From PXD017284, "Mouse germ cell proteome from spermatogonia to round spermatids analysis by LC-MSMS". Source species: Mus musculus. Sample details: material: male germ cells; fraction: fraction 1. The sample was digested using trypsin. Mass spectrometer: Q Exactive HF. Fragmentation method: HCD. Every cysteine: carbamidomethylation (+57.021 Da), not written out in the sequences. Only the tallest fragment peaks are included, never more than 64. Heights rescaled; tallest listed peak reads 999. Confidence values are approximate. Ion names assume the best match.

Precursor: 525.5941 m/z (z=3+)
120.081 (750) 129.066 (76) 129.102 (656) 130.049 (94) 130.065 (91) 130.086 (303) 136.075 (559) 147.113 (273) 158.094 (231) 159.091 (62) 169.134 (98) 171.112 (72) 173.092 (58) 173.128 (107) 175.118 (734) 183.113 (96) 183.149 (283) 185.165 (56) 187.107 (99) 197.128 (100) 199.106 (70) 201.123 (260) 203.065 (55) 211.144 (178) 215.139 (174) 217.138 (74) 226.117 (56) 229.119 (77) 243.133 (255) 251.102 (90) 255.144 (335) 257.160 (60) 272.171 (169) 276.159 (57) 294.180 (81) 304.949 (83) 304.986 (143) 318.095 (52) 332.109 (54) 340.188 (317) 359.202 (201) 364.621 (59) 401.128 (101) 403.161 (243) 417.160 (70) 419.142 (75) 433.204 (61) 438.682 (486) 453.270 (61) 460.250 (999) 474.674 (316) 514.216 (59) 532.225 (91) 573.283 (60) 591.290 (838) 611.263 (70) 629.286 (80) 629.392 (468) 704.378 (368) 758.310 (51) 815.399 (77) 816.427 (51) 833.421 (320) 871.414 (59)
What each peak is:
  175.12 y1
  272.17 y2
  359.20 y3
  460.25 y4
  591.29 y5
  704.38 y6
  833.42 y7
  201.12 b2
  532.23 b5
  629.29 b6
  871.41 b8
  158.09 y1-17
  255.14 y2-17
  573.28 y5-18
  815.40 y7-18
  183.11 b2-18
  514.22 b5-18
  611.26 b6-18
  173.13 a2
  171.11 TP-28 internal
  183.15 PL-28 internal
  199.11 TP internal
  203.07 SD internal
  211.14 PL internal
  215.14 LE-28 internal
  243.13 LE internal
  318.10 SDD internal
  332.11 DDT internal
  340.19 PLE internal
  419.14 SDDT internal
  453.27 PLEI internal
Peptide call: ISDDTPLEIMTSPR
Probability correct: 99%
Other possibilities: n/a
Calculated monoisotopic mass: 1573.7658 Da
Share of listed intensity explained: 54%
Backbone bonds with an ion: 10 of 13
Protein: BCAS3 microtubule associated cell migration factor (Bcas3, Q8CCN5)
Organism: Mus musculus
Measured neutral mass: 1573.760 Da